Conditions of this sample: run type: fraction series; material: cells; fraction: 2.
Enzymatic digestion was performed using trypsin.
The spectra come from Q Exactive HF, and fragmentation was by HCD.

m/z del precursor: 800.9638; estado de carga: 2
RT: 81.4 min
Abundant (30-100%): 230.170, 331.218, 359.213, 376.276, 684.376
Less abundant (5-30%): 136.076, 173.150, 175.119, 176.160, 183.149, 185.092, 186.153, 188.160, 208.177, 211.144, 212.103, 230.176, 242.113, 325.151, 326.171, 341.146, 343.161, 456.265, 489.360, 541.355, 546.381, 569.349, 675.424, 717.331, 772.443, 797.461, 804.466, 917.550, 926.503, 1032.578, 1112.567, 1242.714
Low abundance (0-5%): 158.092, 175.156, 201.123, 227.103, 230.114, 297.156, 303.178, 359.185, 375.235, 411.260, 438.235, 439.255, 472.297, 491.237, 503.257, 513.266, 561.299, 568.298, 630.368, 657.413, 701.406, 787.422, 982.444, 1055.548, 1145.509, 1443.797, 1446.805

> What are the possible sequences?
  (tmt)-EPIDIEEGIK(tmt) (prob. 0.99)

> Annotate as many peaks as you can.
376.276 [y1 +K(tmt)], 489.360 [y2 +I], 546.381 [y3 +G], 675.424 [y4 +E], 804.466 [y5 +E], 917.550 [y6 +I], 1032.578 [y7 +D], 1242.714 [y9 +PI], 359.213 [b1 +(tmt)-E], 456.265 [b2 +P], 569.349 [b3 +I], 684.376 [b4 +D], 797.461 [b5 +I], 926.503 [b6 +E], 1055.548 [b7 +E], 1112.567 [b8 +G], 657.413 [y4-H2O], 331.218 [a1], 541.355 [a3], 183.149 [internal PI-CO], 211.144 [internal PI], 326.171 [internal PID], 439.255 [internal PIDI], 568.298 [internal PIDIE], 230.170 [tag ion]

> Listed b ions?
b1, b2, b3, b4, b5, b6, b7 and b8.

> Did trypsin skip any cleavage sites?
None were missed.

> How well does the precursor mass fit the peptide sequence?
theoretical_mz=800.9635; error=+0.3 ppm.

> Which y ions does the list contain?
y1, y2, y3, y4, y5, y6, y7 and y9.